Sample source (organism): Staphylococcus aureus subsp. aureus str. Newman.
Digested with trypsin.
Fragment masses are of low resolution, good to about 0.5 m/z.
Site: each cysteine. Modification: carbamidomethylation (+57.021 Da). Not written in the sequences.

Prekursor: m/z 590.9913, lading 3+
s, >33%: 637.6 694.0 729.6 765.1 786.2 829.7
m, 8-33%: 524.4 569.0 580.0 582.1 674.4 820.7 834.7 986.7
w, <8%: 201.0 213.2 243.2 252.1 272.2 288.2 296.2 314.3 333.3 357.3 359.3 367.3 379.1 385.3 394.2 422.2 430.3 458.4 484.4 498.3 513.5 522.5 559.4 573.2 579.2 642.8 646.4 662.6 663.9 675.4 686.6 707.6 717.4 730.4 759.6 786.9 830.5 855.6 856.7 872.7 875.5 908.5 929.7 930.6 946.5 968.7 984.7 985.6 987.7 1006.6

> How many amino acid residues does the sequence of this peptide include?
16 residues.

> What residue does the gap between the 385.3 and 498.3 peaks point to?
Spacing 113.0 -> leucine or isoleucine (L/I), residue mass 113.1.

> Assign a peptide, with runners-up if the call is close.
ISLALDDQKLDEAAIR
Probability: 99%

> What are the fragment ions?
[(288.2, "y2"), (359.3, "y3"), (430.3, "y4"), (559.4, "y5"), (674.4, "y6"), (458.4, "y8(2+)"), (522.5, "y9(2+)"), (580.0, "y10(2+)"), (637.6, "y11(2+)"), (694.0, "y12(2+)"), (729.6, "y13(2+)"), (786.2, "y14(2+)"), (524.4, "y14(3+)"), (829.7, "y15(2+)"), (314.3, "b3"), (385.3, "b4"), (498.3, "b5"), (820.7, "y15-H2O(2+)"), (367.3, "b4-H2O"), (357.3, "a4"), (675.4, "y6 iso1")]

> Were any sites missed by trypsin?
The sequence shows 1: after K9.